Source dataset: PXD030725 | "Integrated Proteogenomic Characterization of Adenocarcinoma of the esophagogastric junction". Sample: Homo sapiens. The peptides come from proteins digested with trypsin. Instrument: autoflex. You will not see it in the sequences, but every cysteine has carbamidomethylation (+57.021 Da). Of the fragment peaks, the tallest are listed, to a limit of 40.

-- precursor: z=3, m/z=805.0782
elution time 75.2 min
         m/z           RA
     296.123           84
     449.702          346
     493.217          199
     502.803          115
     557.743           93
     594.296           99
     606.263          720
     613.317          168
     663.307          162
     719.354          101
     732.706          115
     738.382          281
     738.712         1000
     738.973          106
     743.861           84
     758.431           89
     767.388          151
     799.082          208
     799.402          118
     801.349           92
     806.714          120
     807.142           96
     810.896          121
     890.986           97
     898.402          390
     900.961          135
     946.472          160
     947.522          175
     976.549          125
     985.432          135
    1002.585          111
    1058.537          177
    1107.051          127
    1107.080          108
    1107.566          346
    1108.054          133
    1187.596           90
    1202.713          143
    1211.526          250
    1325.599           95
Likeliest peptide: ISPDTVLHLILPESPGSHEESR, probable
PTMs: none
Precursor error: -6.5 ppm
Share of listed intensity explained: 57%
Backbone bonds with an ion: 10 of 21
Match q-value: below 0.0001
Organism: Homo sapiens
Matched peaks:
y7 801.349
y8 898.402
y8++ 449.702
y9 985.432
y9++ 493.217
y10++ 557.743
y11 1211.526
y11++ 606.263
y13++ 719.354
y16++ 900.961
y19++ 1058.537
y20++ 1107.051
y20+++ 738.382
b6 613.317
b9 976.549
b11 1202.713
b14++ 758.431
b18++ 947.522
y14-NH3++ 767.388
parent-H2O+++ 799.082
parent-NH3+++ 799.402